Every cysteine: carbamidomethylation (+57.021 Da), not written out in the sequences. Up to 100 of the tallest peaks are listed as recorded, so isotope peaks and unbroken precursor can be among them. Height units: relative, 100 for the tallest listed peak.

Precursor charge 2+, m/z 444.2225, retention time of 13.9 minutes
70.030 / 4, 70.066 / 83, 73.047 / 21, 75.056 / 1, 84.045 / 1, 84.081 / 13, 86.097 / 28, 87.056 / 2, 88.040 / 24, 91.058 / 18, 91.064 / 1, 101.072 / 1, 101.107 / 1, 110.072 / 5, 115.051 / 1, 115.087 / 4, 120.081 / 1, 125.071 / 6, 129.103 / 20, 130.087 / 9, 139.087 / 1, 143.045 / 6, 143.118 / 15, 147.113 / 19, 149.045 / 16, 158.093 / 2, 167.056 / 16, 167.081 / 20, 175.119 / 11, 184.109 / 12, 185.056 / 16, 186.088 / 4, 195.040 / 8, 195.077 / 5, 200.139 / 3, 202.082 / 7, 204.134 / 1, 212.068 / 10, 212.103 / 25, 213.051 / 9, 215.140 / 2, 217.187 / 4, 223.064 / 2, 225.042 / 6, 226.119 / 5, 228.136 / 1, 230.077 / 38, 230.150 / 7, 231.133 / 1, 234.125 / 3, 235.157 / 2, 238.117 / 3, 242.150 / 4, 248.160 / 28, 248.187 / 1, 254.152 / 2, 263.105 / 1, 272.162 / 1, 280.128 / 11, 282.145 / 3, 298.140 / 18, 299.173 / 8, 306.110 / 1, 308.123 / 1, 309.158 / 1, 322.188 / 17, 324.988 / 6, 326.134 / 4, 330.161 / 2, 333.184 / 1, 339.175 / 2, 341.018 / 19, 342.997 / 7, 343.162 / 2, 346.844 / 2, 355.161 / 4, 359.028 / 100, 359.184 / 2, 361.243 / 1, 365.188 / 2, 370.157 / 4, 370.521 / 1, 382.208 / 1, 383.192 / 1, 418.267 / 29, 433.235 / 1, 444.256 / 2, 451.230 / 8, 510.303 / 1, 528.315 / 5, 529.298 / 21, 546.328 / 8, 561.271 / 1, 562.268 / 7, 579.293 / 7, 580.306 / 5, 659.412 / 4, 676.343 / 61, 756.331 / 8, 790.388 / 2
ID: PNPQEFR
Probability: 0.99
PTMs: none
Mass error: +0.8 ppm
Matched intensity: 26%
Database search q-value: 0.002
Protein match: Cartilage intermediate layer protein 2 (Cilp2, D3Z7H8)
Precursor neutral mass: 886.430 Da
Termini: one end was not made by the enzyme
Stretches of unproven order: none
Marked peaks:
70.07,immonium P
84.05,immonium E-H2O
87.06,immonium N
101.07,immonium Q
120.08,immonium F
158.09,y1-NH3
175.12,y1
184.11,a2
195.08,b2-NH3
212.10,b2
309.16,b3
322.19,y2
330.16,y5-NH3(2+)
355.16,PQE internal
451.23,y3
562.27,y4-NH3
579.29,y4
676.34,y5
790.39,y6

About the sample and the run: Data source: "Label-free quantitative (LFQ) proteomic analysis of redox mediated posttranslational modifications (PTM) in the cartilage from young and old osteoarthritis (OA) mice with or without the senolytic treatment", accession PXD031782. The sample derives from Mus musculus. Recorded for this sample: strain: C57BL/6; material: knee joint cartilage; health: osteoarthritis (anterior cruciate ligament transection). Cleavage enzyme: trypsin. Instrument | Q Exactive HF.